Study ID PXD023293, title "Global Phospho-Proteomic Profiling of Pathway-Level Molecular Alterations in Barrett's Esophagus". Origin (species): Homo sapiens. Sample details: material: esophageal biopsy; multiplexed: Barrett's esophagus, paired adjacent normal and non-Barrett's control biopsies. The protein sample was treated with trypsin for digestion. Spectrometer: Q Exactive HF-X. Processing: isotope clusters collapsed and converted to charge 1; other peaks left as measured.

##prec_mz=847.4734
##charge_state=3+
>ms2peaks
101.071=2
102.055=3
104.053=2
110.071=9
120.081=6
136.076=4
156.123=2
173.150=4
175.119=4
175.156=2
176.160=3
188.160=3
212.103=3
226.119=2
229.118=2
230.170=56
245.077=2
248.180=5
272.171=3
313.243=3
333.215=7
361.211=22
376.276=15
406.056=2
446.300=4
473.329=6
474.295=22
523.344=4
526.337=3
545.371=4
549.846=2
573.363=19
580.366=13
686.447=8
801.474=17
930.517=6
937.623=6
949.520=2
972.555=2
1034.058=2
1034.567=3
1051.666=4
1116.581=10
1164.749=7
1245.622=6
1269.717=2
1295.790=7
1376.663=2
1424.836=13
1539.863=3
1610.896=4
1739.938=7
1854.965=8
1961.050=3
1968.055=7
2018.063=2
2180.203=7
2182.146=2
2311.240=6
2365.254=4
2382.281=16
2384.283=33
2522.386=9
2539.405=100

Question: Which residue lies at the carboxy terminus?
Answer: Residue: lysine (K).

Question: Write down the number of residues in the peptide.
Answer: Residue count: 16.

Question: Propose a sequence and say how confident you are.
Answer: (tmt)-MLVLDEADEMLNK(tmt)GFK(tmt) (0.99)

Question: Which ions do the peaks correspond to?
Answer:
imm E	102.055
imm M	104.053
imm F	120.081
int. LD	229.118
cleaved tag	230.170
int. DE	245.077
a1	333.215
b1	361.211
y1	376.276
a2	446.300
b2	474.295
y2	523.344
y5++	526.337
a3	545.371
b3	573.363
y3	580.366
b4	686.447
b5	801.474
b6	930.517
y4	937.623
y14++	1034.058
y14++ 13C	1034.567
y5	1051.666
b8	1116.581
y6	1164.749
b9	1245.622
y7	1295.790
b10	1376.663
y8	1424.836
y9	1539.863
y10	1610.896
y11	1739.938
y12	1854.965
b13	1961.050
y13	1968.055
b14	2018.063
y15	2180.203

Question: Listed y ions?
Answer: y1, y2, y3, y4, y5, y6, y7, y8, y9, y10, y11, y12, y13, y14 and y15.

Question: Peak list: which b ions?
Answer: b1, b2, b3, b4, b5, b6, b8, b9, b10, b13 and b14.